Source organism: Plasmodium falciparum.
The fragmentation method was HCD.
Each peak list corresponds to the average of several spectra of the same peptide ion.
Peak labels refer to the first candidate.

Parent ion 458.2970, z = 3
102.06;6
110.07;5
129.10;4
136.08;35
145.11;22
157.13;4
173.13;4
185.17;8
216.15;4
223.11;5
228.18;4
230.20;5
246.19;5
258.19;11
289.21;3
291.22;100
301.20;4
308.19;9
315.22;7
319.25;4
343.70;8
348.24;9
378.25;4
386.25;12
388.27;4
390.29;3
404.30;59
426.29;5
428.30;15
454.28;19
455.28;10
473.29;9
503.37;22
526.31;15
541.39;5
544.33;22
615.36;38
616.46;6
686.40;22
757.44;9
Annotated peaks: 291.22 y1 +K[iTRAQ4plex], 404.30 y2 +L, 503.37 y3 +V, 616.46 y4 +L, 216.15 b1 +[iTRAQ4plex]-A, 315.22 b2 +V, 386.25 b3 +A, 473.29 b4 +S, 544.33 b5 +A, 615.36 b6 +A, 686.40 b7 +A, 757.44 b8 +A, 455.28 b4-H2O, 526.31 b5-H2O, 145.11 tag ion
Leading candidate: [iTRAQ4plex]-AVASAAAALVLK[iTRAQ4plex]
Chance of being right: 99%
Chemical formula: C57[13C]6H113N15[15N]2O16 | Cleavages seen: 11 of 11 | Order not fixed by the main ion series: none